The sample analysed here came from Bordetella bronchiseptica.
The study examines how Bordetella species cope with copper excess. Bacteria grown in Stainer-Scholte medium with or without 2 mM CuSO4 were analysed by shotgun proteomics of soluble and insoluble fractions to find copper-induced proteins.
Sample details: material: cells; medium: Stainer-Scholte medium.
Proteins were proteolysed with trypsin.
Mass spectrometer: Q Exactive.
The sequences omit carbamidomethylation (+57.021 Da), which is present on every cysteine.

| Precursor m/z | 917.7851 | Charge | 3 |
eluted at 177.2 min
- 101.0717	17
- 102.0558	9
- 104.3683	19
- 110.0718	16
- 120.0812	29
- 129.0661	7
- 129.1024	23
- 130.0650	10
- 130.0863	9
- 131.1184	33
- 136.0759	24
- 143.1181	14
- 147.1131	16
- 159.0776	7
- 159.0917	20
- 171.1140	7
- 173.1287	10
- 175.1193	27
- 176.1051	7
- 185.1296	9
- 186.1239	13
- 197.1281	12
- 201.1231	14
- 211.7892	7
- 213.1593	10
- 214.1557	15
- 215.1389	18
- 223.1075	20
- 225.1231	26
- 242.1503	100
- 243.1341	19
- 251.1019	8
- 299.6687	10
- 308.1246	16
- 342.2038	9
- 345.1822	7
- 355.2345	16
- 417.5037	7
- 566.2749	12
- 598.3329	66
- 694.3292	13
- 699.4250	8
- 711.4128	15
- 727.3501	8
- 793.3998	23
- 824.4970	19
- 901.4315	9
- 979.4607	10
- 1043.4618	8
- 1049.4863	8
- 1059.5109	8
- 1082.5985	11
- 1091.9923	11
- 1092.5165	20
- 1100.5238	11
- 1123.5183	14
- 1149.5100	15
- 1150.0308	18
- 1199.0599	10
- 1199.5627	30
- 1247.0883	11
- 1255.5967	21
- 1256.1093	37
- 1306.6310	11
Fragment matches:
175.1193,y1
566.2749,y4
694.3292,y5
793.3998,y6
979.4607,y8
1123.5183,y10
1091.9923,y19^2
1149.5100,y20^2
1199.0599,y21^2
1255.5967,y22^2
242.1503,b2
355.2345,b3
1049.4863,y9-NH3
1247.0883,y22-NH3^2
225.1231,b2-NH3
214.1557,a2
101.0717,imm. Q
120.0812,imm. F
136.0759,imm. Y
1256.1093,y22^2 iso1
Top hit: IQIVDNQNRPMFATGSADVQPYMR (prob. 90%)
Modifications: none; Monoisotopic mass: 2750.3269 Da; Precursor mass error: +2.4 ppm; Cleavages seen: 10 of 23; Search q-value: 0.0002